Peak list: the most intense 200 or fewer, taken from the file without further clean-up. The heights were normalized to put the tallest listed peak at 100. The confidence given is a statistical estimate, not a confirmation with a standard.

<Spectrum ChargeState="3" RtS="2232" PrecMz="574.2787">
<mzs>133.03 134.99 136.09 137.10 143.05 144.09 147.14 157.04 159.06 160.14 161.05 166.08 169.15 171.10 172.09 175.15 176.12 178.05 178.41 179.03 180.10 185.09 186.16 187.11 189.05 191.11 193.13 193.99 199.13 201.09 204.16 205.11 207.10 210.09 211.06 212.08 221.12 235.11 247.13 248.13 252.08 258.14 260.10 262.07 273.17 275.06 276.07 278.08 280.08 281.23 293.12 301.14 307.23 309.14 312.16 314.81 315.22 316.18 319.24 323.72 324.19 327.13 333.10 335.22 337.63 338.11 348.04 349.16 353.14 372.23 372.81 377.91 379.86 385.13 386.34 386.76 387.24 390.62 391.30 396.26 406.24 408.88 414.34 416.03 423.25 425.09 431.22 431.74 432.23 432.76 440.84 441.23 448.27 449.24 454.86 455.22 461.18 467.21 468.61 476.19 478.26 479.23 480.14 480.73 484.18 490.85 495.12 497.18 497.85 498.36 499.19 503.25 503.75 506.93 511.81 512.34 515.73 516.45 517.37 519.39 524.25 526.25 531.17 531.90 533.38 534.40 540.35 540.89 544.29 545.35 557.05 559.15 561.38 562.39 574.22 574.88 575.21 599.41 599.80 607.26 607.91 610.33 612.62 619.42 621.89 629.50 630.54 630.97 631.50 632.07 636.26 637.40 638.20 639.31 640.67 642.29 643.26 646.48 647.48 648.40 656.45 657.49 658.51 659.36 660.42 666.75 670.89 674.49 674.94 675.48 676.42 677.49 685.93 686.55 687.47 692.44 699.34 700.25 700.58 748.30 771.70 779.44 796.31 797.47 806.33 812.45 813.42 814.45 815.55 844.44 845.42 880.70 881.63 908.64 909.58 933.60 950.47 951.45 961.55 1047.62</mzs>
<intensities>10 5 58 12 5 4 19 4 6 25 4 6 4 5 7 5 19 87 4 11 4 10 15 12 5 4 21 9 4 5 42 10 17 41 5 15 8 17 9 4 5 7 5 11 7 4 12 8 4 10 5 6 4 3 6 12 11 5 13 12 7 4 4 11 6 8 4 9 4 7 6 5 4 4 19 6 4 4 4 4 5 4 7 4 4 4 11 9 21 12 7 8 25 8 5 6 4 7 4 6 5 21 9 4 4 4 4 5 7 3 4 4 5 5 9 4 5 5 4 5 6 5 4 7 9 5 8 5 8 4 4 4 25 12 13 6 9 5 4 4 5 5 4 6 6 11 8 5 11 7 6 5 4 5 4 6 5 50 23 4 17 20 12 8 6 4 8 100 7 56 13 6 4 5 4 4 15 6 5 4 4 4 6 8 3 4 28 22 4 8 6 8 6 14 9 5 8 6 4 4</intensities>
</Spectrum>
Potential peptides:
#1 QYRLIPHNGYC(+57.02)DGK | 99%
Modifications: carbamidomethylation on C11; Molecular formula: C75H113N23O22S; Calculated monoisotopic mass: 1719.8151 Da; Precursor error: -0.5 ppm; Intensity explained: 31%; Bond coverage: 11 of 13; Observed mass: 1719.814 Da; Order taken from the database: Q1-R3
Ion assignments: y1 (147.14); y2 (204.16); y3 (319.24); y3(2+) (160.14); y4 (479.23); y5 (642.29); y6 (699.34); y7 (813.42); y8 (950.47); b3 (448.27); b4 (561.38); b4(2+) (281.23); b5 (674.49); b6(2+) (386.34); b7 (908.64); b8(2+) (511.81); y2-18 (186.16); b3-17 (431.22); b4-17 (544.29); b5-18 (656.45); a4 (533.38); a5 (646.48); Imm-Y (136.09); b3 isotope (449.24); y4 isotope (480.14); b4 isotope (562.39); y6 isotope (700.25); b7 isotope (909.58); y8 isotope (951.45)

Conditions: The digest was prepared with trypsin. Fragmented by HCD. The fragment scans are low resolution (about ±0.5 m/z).